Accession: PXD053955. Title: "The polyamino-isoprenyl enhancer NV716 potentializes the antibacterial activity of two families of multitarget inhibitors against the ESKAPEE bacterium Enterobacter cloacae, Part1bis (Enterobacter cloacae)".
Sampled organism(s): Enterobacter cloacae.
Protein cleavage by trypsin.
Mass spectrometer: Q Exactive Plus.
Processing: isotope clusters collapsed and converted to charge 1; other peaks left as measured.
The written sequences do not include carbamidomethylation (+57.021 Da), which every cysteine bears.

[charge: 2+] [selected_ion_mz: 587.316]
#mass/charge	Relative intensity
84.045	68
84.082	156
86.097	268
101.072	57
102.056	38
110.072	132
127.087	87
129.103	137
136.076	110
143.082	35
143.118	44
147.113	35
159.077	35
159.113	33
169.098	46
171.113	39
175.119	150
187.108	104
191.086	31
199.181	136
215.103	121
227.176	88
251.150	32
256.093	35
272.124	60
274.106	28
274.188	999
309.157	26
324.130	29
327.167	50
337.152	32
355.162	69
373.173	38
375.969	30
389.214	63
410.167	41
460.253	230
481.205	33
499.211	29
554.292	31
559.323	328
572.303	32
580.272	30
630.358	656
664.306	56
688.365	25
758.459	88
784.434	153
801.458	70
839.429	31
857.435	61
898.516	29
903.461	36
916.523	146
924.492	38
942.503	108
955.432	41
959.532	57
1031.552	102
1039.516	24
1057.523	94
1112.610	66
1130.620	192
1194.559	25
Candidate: VDGTK[Carbamyl]AVADVR (confidence 90%)
PTMs: carbamylation on K5
Explained intensity: 55%
Backbone bonds with an ion: 9 of 10
Organism: Enterobacter cloacae
Ion assignments: {"274.188": "y2", "630.358": "y6", "559.323": "y5", "460.253": "y4", "784.434": "y7-NH3", "175.119": "y1", "215.103": "b2", "942.503": "y9-NH3", "187.108": "a2", "1057.523": "y10-NH3", "801.458": "y7", "355.162": "b4-H2O", "389.214": "y3", "272.124": "b3", "959.532": "y9", "143.118": "AV-CO internal", "171.113": "AV internal", "373.173": "b4", "159.077": "GT internal", "256.093": "DGT-H2O internal", "274.106": "DGT internal"}